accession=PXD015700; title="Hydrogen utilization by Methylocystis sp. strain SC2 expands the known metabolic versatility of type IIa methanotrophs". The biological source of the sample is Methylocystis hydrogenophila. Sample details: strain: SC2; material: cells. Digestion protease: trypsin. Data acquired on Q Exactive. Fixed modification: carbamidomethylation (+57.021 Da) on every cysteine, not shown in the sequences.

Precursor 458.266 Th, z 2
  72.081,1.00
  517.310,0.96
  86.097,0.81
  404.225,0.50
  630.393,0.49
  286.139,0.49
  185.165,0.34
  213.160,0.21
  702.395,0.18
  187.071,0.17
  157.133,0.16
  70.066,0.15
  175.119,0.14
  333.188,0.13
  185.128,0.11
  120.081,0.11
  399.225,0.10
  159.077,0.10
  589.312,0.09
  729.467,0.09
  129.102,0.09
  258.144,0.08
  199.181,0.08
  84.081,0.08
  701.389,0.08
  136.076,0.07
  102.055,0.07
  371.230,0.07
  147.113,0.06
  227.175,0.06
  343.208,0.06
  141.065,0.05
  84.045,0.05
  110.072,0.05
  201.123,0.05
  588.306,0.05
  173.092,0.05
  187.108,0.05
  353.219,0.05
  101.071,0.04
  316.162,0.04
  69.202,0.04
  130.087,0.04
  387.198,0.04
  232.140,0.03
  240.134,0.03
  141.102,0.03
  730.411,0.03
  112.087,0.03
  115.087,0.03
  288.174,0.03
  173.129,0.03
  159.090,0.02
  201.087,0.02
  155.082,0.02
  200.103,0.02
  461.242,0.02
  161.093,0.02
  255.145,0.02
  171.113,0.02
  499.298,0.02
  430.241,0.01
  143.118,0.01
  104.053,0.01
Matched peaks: 72.08 -> immonium V | 86.10 -> immonium L/I | 112.09 -> immonium R-NH3 | 155.08 -> internal AT-H2O | 157.13 -> internal IA-CO | 159.08 -> a2 | 173.09 -> internal AT | 175.12 -> y1 | 185.13 -> internal IA | 185.17 -> internal VI-CO | 187.07 -> b2 | 199.18 -> internal II-CO | 213.16 -> internal VI | 227.18 -> internal II | 232.14 -> y2 | 258.14 -> a3 | 286.14 -> b3 | 316.16 -> y3-NH3 | 333.19 -> y3 | 371.23 -> a4 | 387.20 -> y4-NH3 | 399.23 -> b4 | 404.23 -> y4 | 499.30 -> y5-H2O | 517.31 -> y5 | 630.39 -> y6 | 729.47 -> y7
Match: ADVIIATGR (prob. 0.99)
Modified residues: none | Chemical formula: C39H70N12O13 | Calculated monoisotopic mass: 914.5185 Da | Share of listed intensity explained: 77% | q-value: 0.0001 | Order not fixed by the main ion series: A1-D2